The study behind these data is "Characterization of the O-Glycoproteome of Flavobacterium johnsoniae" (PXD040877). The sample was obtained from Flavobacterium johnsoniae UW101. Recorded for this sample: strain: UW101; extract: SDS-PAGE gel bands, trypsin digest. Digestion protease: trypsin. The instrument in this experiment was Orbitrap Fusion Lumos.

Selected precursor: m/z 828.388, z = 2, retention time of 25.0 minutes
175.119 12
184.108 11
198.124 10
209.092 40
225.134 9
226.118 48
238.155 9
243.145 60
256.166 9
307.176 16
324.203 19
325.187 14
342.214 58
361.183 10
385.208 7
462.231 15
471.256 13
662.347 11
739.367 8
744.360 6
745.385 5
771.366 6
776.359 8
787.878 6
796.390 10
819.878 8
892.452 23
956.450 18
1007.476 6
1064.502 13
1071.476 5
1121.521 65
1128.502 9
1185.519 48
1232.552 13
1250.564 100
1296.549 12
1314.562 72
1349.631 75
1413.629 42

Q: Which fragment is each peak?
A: 175.119 y1+ +R, 361.183 y3+ +GE, 462.231 y4+ +T, 662.347 y6+ +SI, 956.450 y8+ +FM[Oxidation], 1071.476 y9+ +D, 1128.502 y10+ +G, 1185.519 y11+ +G, 1314.562 y12+ +E, 1413.629 y13+ +V, 771.366 y14++ +K, 243.145 b2+ +NK, 342.214 b3+ +V, 471.256 b4+ +E, 745.385 y7-CH4SO+, 892.452 y8-CH4SO+, 1007.476 y9-CH4SO+, 1064.502 y10-CH4SO+, 1121.521 y11-CH4SO+, 1250.564 y12-CH4SO+, 1296.549 y12-H2O+, 1349.631 y13-CH4SO+, 739.367 y14-CH4SO++, 225.134 b2-H2O+, 226.118 b2-NH3+, 324.203 b3-H2O+, 325.187 b3-NH3+, 796.390 precursor-CH4SO++, 819.878 precursor-NH3++

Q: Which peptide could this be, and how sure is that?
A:
  NKVEGGDFM[Oxidation]SITGER (prob. 99%)

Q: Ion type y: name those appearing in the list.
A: y1, y3, y4, y6, y8, y9, y10, y11, y12, y13 and y14.

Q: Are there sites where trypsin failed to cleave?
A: Yes: after K2 (1 in all).